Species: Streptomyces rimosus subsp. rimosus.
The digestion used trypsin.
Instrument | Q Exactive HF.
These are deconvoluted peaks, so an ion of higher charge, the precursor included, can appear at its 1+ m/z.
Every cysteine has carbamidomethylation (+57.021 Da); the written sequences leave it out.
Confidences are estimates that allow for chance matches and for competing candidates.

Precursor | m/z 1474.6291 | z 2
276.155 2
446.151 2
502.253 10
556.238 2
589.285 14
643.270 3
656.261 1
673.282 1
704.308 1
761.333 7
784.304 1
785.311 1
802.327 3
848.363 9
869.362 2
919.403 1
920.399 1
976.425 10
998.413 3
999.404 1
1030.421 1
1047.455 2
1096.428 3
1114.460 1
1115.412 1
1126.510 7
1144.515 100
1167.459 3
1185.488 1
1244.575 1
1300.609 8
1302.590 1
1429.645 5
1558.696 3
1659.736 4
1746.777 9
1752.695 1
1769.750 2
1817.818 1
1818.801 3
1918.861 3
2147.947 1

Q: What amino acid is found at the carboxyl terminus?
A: The residue is lysine (K).

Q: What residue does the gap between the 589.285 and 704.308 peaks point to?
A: The residue matching the gap of 115.023 is aspartate (D), residue mass 115.027.

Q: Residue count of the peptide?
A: Its length is 30 residues.

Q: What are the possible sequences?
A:
  ADSGDLNENNTASTEEGVPAGASGDSPEEK: near certain, 99%

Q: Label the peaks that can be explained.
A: 276.155 -> y2 | 446.151 -> b5 | 502.253 -> y4 | 589.285 -> y5 | 656.261 -> b7-NH3 | 673.282 -> b7 | 704.308 -> y6 | 761.333 -> y7 | 784.304 -> b8-H2O | 802.327 -> b8 | 848.363 -> y8 | 919.403 -> y9 | 920.399 -> y9 M+1 | 976.425 -> y10 | 1030.421 -> b10 | 1047.455 -> y11 | 1126.510 -> y12-H2O | 1144.515 -> y12 | 1185.488 -> b12-NH3 | 1300.609 -> y14 | 1429.645 -> y15 | 1558.696 -> y16 | 1659.736 -> y17 | 1746.777 -> y18 | 1817.818 -> y19 | 1918.861 -> y20